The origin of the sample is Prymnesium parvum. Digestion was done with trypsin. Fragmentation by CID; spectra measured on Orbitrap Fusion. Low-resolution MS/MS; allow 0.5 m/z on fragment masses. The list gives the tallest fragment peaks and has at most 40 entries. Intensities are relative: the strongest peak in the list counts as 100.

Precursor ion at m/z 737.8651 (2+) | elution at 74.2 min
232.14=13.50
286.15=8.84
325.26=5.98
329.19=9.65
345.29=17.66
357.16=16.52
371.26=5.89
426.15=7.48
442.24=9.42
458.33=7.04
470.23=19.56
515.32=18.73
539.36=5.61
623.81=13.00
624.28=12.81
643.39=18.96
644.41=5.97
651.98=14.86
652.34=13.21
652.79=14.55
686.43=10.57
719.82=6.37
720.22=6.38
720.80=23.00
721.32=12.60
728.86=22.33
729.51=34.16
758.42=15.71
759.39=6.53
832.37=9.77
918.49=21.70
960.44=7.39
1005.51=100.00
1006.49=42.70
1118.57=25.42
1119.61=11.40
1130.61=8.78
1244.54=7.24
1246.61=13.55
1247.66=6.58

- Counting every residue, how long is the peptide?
  It has 15 residues.

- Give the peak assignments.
  y2 at 232.14, y3 at 345.29, y4 at 458.33, y5 at 515.32, y7 at 643.39, y8 at 758.42, y9 at 918.49, y10 at 1005.51, y11 at 1118.57, y13 at 1246.61, y13^2 at 623.81, b3 at 286.15, b4 at 357.16, b5 at 470.23, b8 at 832.37, b10 at 960.44, b12 at 1130.61, b6-18 at 539.36, a4 at 329.19, a5 at 442.24, precursor-18^2 at 728.86, y7 M+1 at 644.41, y8 M+1 at 759.39, y10 M+1 at 1006.49, y11 M+1 at 1119.61, y13 M+1 at 1247.66

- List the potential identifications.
  VEGAISC[Carbamidomethyl]DGAGLLGR
Probability: 99%
Other candidates: none close

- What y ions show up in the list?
  y2, y3, y4, y5, y7, y8, y9, y10, y11 and y13.